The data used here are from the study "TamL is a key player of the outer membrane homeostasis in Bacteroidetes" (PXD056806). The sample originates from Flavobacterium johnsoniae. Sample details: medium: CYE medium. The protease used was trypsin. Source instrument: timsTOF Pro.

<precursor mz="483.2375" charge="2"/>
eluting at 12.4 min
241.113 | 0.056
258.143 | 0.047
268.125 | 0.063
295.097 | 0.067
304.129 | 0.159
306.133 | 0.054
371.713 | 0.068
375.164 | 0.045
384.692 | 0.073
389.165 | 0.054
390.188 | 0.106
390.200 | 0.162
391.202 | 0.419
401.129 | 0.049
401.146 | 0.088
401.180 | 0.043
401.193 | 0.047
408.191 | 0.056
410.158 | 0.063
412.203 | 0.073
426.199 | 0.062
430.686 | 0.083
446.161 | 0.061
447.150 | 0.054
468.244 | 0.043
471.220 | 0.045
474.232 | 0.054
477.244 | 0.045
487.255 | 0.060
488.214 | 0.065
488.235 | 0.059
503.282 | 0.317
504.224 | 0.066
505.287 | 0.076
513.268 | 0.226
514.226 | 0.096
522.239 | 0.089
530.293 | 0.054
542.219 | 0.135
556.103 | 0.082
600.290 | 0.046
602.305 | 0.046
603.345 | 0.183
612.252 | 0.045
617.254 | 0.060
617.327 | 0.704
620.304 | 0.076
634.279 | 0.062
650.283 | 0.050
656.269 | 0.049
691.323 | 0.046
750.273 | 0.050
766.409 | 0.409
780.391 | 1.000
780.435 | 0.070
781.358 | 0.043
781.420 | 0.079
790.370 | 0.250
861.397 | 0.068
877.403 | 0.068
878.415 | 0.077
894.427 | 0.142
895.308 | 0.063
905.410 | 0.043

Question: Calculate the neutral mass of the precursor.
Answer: Evaluating 2 × (m/z − 1.00728) gives 964.460 Da.

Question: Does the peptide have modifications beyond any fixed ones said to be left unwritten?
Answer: Modifications to report: none.

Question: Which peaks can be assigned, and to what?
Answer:
| m/z | ion |
|---|---|
| 258.143 | y2-H2O |
| 390.200 | y3 |
| 391.202 | int. YNI |
| 471.220 | int. NINE |
| 474.232 | precursor-H2O++ |
| 503.282 | y4 |
| 617.327 | y5 |
| 780.391 | y6 |
| 877.403 | y7-NH3 |
| 878.415 | y7-NH3 13C |
| 894.427 | y7 |

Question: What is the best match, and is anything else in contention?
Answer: ANYNINEK (very high, 99%)

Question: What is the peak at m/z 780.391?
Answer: m/z 780.391, ion y6, the last 6 residues (YNINEK), charge 1+.

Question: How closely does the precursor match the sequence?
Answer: The calculated m/z is 483.2380, so the error is -1.0 ppm.

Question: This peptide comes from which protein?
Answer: TonB-dependent receptor (BKM63_04855, A0A1J7BY14), residues 639 to 646 (not unique: other genes encoding it, 1).

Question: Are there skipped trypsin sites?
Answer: No, none.